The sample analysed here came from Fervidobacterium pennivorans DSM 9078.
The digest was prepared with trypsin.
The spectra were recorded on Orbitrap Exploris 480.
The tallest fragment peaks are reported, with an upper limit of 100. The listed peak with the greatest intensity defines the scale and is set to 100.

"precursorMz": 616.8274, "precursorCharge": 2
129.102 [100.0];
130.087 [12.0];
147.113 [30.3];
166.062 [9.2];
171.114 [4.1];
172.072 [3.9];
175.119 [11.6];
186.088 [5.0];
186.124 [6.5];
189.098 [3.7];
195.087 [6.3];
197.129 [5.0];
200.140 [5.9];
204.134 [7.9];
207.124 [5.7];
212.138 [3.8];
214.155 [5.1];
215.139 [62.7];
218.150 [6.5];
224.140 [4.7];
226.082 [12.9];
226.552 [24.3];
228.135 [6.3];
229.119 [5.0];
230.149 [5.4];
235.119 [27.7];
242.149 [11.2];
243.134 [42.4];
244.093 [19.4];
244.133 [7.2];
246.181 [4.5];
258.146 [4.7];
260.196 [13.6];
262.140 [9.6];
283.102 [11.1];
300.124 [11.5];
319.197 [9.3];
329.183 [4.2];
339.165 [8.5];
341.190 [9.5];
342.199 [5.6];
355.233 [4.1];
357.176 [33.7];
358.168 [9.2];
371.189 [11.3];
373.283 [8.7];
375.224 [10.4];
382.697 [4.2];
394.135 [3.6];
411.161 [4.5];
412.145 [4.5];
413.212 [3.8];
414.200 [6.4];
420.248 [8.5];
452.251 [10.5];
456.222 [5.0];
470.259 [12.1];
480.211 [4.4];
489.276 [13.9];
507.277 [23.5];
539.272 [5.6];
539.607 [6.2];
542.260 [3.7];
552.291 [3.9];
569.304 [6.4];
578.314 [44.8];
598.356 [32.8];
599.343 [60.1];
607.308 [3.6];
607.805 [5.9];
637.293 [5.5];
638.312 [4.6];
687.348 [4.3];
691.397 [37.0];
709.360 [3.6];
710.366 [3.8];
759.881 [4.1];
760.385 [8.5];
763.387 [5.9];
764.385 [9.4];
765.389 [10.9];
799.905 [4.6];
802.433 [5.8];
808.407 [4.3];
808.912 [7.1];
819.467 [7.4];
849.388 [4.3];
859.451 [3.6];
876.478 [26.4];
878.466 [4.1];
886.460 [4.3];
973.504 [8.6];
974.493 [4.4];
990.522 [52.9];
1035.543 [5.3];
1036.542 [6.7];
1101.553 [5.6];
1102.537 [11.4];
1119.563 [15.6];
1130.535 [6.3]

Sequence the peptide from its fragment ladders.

The precursor is at m/z 616.8274, its charge is 2+, and its neutral mass is 1231.640 Da.

For the y series, read from the C-terminus and start from water plus a proton (19.018):
y1 147.113: +128.095 = K
y2 218.150: +71.037 = A
y3 319.197: +101.047 = T
y4 420.248: +101.051 = T
y5 507.277: +87.029 = S
y6 578.314: +71.037 = A
y7 691.397: +113.083 = L/I
y9 876.478: +185.081 = a gap that fits A + N, or G + Q (order open)
y10 990.522: +114.044 = N
y11 1119.563: +129.041 = E
End of the y ladder to MH+: 113.08 = L/I

b ladder, starting at 1.007 for a proton, read from the N-terminus:
b2 243.134: +242.127 = a gap that fits E + L/I, or K + N (order open)
b3 357.176: +114.042 = N
b4 414.200: +57.024 = G
b5 542.260: +128.060 = Q

For the matched peptide, IENGQIASTTAK, the calculated mass is 1231.641 Da. Caveat: nothing in these steps tells L from I.

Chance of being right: 99%
Assignments:
mz,ion
129.102,y1-H2O
215.139,a2
990.522,y10
578.314,y6
243.134,b2
691.397,y7
357.176,b3
147.113,y1
876.478,y9
507.277,y5
244.093,EN internal
1119.563,y11
226.082,EN-H2O internal
130.087,y1-NH3
1102.537,y11-NH3
242.149,QI internal
319.197,y3
339.165,b3-H2O
420.248,y4
218.150,y2
414.200,b4
200.140,y2-H2O
802.433,y8-NH3
1101.553,y11-H2O
214.155,QI-CO internal
186.088,GQ internal
638.312,b6-NH3
329.183,a3
172.072,NG internal
413.212,NGQI internal
542.260,b5
859.451,y9-NH3